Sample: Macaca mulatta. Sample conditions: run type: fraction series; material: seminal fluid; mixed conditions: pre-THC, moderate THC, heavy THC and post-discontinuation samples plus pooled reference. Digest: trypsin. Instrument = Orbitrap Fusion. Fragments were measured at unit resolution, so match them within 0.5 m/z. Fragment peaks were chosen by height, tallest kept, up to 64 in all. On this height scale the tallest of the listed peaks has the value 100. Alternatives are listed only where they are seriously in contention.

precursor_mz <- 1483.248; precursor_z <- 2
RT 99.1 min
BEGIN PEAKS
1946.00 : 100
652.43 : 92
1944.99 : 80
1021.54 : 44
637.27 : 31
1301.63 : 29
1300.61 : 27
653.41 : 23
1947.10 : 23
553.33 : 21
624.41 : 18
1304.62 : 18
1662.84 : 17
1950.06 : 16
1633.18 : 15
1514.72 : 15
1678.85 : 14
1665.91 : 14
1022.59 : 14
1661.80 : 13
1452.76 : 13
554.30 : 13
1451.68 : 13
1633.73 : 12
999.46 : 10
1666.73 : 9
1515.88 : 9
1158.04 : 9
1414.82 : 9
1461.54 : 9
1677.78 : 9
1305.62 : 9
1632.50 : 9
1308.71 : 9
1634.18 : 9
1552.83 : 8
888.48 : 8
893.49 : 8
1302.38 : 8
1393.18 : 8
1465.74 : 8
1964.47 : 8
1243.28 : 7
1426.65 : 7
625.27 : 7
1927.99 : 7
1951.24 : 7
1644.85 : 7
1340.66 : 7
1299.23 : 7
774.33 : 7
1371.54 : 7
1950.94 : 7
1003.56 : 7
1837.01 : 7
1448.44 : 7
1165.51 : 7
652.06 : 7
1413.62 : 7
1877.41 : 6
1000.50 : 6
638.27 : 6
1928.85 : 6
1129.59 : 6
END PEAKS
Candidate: [+304.2071]-TFVPGSQPGEFTLGNIQNHPGLTSY
Conf.: 99%
Modified residues: a TMTpro tag on the N-terminus | Formula: C128[13C]7H202N32[15N]2O41 | Theoretical neutral mass: 2964.4942 Da | Cleavages seen: 13 of 24 | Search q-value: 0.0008
Annotated peaks: 553.33 = b2, 624.41 = a3, 637.27 = y6, 638.27 = y6 13C, 652.43 = b3, 653.41 = b3 13C, 774.33 = y7, 888.48 = y8, 893.49 = b6, 999.46 = y9-17, 1000.50 = y9-17 13C, 1003.56 = b7-18, 1021.54 = b7, 1022.59 = b7 13C, 1129.59 = y10, 1158.04 = y22^2, 1300.61 = y12, 1304.62 = b10, 1305.62 = b10 13C, 1413.62 = y13, 1451.68 = b11, 1452.76 = b11 13C, 1514.72 = y14, 1515.88 = y14 13C, 1552.83 = b12, 1644.85 = y15-17, 1661.80 = y15, 1665.91 = b13, 1666.73 = b13 13C, 1837.01 = b15, 1927.99 = y18-17, 1928.85 = y18-17 13C, 1944.99 = y18, 1946.00 = y18 13C, 1950.06 = b16, 1950.94 = b16 13C